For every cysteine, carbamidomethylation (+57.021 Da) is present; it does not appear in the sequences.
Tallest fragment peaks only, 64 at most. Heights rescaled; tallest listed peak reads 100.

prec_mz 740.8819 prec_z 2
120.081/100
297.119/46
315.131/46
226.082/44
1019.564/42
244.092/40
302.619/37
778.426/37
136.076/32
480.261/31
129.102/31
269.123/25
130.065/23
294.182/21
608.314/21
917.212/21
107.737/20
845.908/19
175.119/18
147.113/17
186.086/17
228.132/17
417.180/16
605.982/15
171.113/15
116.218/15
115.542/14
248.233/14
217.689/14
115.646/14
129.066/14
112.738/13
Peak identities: y1 +K at 147.11 | y2 +F at 294.18 | y3 +W at 480.26 | y4 +Q at 608.31 | y6 +AV at 778.43 | y8 +LQ at 1019.56 | b2 +EN at 244.09 | b3 +A at 315.13 | y1-H2O at 129.10 | b2-H2O at 226.08 | b3-H2O at 297.12 | AV internal at 171.11 | NA internal at 186.09 | VQ internal at 228.13 | F immonium at 120.08
Best match: ENAFLQAVQWFK
Estimated confidence: very high, 99%
Modified residues: none; Chemical formula: C71H101N17O18; Precursor mass error: -1.2 ppm; Intensity explained: 62%; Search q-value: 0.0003; Precursor neutral mass: 1479.749 Da; Stretches of unproven order: E1-N2, L5-Q6, A7-V8

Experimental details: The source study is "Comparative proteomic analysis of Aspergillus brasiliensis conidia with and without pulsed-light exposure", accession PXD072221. The sample derives from Aspergillus brasiliensis CBS 101740. The sample: strain: CBS 101740; material: conidia; treatment: pulsed light; dose: 1.24 J/cm2. Proteins were proteolysed with trypsin. Data acquired on Q Exactive HF.